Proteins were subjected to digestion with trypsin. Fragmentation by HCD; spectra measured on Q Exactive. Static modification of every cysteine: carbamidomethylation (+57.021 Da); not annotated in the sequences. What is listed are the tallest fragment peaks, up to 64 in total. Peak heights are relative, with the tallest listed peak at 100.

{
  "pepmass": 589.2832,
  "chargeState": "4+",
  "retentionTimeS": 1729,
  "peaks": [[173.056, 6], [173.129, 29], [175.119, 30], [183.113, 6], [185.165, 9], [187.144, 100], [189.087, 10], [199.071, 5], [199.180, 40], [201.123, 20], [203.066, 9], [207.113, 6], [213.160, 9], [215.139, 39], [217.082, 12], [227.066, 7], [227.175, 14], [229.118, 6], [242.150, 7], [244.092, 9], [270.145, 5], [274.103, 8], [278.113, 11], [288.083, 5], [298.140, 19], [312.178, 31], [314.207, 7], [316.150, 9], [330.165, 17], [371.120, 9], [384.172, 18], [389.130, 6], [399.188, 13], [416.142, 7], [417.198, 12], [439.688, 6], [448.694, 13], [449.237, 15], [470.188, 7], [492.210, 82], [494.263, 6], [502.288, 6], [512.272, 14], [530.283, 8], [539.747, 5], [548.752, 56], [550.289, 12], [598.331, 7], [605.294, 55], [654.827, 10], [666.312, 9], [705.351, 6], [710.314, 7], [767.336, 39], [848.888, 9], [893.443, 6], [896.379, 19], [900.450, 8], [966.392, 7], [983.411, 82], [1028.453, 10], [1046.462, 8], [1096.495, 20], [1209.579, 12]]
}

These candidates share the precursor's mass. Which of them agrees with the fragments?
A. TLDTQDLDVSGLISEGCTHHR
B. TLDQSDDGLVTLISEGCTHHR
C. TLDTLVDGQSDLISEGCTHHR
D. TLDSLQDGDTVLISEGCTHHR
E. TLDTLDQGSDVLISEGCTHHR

It is D, TLDSLQDGDTVLISEGCTHHR. The matched b and y ions number 17 for A, 18 for B, 17 for C, 23 for D and 19 for E.

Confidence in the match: very high, 99%
Interpreted peaks:
int DG 173.056
int SL-CO 173.129
y_1+ 175.119
int SL-H2O 183.113
int VL-CO 185.165
a_2+ 187.144
int DT-CO 189.087
int DT-H2O 199.071
int LI-CO 199.180
int SL 201.123
int DS 203.066
int VL 213.160
b_2+ 215.139
int DT 217.082
int LI 227.175
int LD 229.118
int LQ 242.150
int QD 244.092
int GDT 274.103
int DGD 288.083
int LDS-H2O 298.140
y_2+ 312.178
int TVL 314.207
int LDS 316.150
b_3+ 330.165
y_6++ 384.172
int DGDT 389.130
b_4-H2O+ 399.188
int QDGD 416.142
b_4+ 417.198
y_7-H2O++ 439.688
y_7++ 448.694
y_3+ 449.237
y_8++ 492.210
a_5+ 502.288
b_5-H2O+ 512.272
b_5+ 530.283
y_9-H2O++ 539.747
y_9++ 548.752
y_4+ 550.289
y_10++ 605.294
y_11++ 654.827
y_12++ 705.351
y_5+ 710.314
y_6+ 767.336
y_15++ 848.888
y_7+ 896.379
y_8-NH3+ 966.392
y_8+ 983.411
b_10-H2O+ 1028.453
b_10+ 1046.462
y_9+ 1096.495
y_10+ 1209.579